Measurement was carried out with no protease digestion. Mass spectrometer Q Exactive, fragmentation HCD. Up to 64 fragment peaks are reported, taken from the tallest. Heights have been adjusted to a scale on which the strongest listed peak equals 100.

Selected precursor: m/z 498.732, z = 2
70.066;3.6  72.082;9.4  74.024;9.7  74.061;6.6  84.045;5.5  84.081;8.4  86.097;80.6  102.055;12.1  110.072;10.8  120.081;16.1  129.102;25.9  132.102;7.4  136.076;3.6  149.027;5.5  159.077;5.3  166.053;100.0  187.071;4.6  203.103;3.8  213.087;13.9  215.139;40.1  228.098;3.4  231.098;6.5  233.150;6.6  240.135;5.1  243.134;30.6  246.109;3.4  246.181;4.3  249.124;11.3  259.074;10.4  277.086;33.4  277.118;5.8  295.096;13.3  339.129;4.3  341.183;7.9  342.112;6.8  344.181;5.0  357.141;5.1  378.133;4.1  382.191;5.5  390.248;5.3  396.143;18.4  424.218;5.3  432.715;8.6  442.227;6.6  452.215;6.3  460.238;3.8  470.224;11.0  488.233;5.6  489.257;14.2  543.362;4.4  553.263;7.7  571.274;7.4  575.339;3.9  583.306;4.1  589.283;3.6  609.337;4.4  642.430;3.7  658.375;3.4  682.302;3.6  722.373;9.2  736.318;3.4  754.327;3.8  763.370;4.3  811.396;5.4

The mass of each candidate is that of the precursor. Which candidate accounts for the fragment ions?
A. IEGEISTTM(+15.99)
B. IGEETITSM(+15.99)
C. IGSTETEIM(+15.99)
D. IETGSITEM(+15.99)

Option: D; peptide: IETGSITEM(+15.99).

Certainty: 0.99
Peaks accounted for: 74.061 (immonium T), 84.045 (immonium E-H2O), 86.097 (immonium L/I), 102.055 (immonium E), 159.077 (TG internal), 166.053 (y1), 215.139 (a2), 228.098 (TGS-H2O internal), 231.098 (y2-CH4SO), 243.134 (b2), 246.109 (TGS internal), 277.086 (y2-H2O), 295.096 (y2), 344.181 (b3), 378.133 (y3-H2O), 396.143 (y3), 460.238 (a5), 470.224 (b5-H2O), 488.233 (b5), 583.306 (b6-H2O), 589.283 (y6-CH4SO), 736.318 (y7-H2O), 754.327 (y7)